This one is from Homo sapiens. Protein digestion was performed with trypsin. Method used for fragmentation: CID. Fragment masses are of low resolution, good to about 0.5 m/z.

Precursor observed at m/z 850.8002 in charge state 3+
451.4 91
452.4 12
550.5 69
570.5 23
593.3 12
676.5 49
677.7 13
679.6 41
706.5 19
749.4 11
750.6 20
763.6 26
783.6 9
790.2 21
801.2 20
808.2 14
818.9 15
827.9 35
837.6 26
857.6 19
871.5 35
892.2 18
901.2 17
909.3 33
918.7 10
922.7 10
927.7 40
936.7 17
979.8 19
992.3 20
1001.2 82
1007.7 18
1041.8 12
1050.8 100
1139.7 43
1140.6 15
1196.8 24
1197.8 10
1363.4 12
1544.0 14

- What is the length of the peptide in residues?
  A total of 18 residues.

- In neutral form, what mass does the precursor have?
  Using (m/z − 1.00728) × 3, the mass is 2549.379 Da.

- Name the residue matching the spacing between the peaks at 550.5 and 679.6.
  The gap is 129.1, which matches glutamate (E), residue mass 129.0.

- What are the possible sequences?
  {"[+42.0106]-SSTQFNK[+304.2071]GPSYGLSAEVK[+304.2071]": "near certain"}

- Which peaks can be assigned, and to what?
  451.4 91 y1
452.4 12 y1 iso1
550.5 69 y2
570.5 23 b7 2+
593.3 12 b5
676.5 49 ?
677.7 13 ?
679.6 41 y3
706.5 19 y11 2+
749.4 11 ?
750.6 20 y4
763.6 26 b11-H2O 2+
783.6 9 ?
790.2 21 ?
801.2 20 b12 2+
808.2 14 y17 3+
818.9 15 ?
827.9 35 ?
837.6 26 y5
857.6 19 b13 2+
871.5 35 ?
892.2 18 b14-H2O 2+
901.2 17 b14 2+
909.3 33 ?
918.7 10 ?
922.7 10 y12 2+
927.7 40 b15-H2O 2+
936.7 17 b15 2+
979.8 19 y13 2+
992.3 20 b16-H2O 2+
1001.2 82 b16 2+
1007.7 18 y7
1041.8 12 b17-H2O 2+
1050.8 100 b17 2+
1139.7 43 b7
1140.6 15 b7 iso1
1196.8 24 b8
1197.8 10 b8 iso1
1363.4 12 ?
1544.0 14 b11

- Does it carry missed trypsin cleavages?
  Missed cleavage count: 1; located after K7.

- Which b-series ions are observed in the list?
  b5, b7, b8, b11, b12, b13, b14, b15, b16 and b17.

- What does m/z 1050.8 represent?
  The m/z 1050.8 peak is b17 2+, meaning the first 17 residues (SSTQFNKGPSYGLSAEV), charge 2+.

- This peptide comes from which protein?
  Calponin-2 (CNN2, Q99439), residues 2 to 19.